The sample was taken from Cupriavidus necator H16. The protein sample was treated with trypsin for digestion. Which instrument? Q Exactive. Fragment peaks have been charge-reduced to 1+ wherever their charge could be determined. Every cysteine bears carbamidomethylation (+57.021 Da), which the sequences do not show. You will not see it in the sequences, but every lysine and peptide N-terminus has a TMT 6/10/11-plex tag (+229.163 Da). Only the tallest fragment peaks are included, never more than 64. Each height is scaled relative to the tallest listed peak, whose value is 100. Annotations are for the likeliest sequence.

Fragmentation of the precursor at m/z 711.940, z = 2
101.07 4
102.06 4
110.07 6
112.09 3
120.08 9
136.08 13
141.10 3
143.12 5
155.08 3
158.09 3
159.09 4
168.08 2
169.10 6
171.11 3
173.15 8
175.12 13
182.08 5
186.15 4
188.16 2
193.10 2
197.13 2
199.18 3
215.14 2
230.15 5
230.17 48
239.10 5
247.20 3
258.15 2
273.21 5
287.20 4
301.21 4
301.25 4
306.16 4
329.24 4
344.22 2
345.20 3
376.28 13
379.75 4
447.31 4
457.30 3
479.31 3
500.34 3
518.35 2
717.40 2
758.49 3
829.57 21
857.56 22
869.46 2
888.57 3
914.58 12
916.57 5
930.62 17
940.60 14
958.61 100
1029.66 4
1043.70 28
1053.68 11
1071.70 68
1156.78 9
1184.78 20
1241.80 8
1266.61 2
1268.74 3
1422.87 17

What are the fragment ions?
{"136.08": "immonium Y", "143.12": "IG-CO internal", "171.11": "IG internal", "182.08": "y1", "197.13": "TI-H2O internal", "215.14": "TI internal", "230.17": "tag ion", "239.10": "y2", "758.49": "b3", "829.57": "a4", "857.56": "b4", "930.62": "a5", "940.60": "b5-H2O", "958.61": "b5", "1043.70": "a6", "1053.68": "b6-H2O", "1071.70": "b6", "1156.78": "a7", "1184.78": "b7", "1241.80": "b8", "1422.87": "parent"}

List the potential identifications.
GKNVTIIGY, probability 99%